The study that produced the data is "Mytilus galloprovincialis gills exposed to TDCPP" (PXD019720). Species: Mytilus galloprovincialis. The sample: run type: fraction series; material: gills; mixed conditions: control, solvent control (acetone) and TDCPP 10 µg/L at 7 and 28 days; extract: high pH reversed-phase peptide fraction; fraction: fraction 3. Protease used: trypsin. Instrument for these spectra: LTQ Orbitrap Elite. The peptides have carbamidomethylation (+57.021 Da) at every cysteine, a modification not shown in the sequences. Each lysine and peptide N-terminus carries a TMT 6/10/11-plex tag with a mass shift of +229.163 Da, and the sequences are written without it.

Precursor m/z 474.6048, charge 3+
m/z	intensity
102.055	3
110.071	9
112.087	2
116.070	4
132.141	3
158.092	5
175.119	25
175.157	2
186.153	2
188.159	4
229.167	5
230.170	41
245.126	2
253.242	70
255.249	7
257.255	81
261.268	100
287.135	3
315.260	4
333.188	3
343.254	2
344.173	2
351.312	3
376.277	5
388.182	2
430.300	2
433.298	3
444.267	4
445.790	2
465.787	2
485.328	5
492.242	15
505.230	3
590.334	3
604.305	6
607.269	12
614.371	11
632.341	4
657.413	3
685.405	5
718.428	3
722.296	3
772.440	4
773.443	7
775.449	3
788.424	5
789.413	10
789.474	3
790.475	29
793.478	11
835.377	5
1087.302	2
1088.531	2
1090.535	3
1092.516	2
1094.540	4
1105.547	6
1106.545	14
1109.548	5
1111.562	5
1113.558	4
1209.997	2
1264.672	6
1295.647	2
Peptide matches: {"KLDDSTER": "90%"}
Mods: only the fixed ones
Chemical formula: C54[13C]8H106N14[15N]2O21
Calculated monoisotopic mass: 1420.7928 Da
Error: -0.1 ppm
Explained intensity: 19%
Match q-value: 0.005
Observed mass: 1420.793 Da
Stretches of unproven order: S5-E7
Fragment assignments: 230.170: cleaved tag; 175.119: y1; 492.242: y4; 607.269: y5; 158.092: y1-NH3; 835.377: y7; 287.135: y2-NH3; 102.055: imm. E; 722.296: y6; 465.787: b4²⁺; 112.087: imm. R-NH3; 388.182: y3-NH3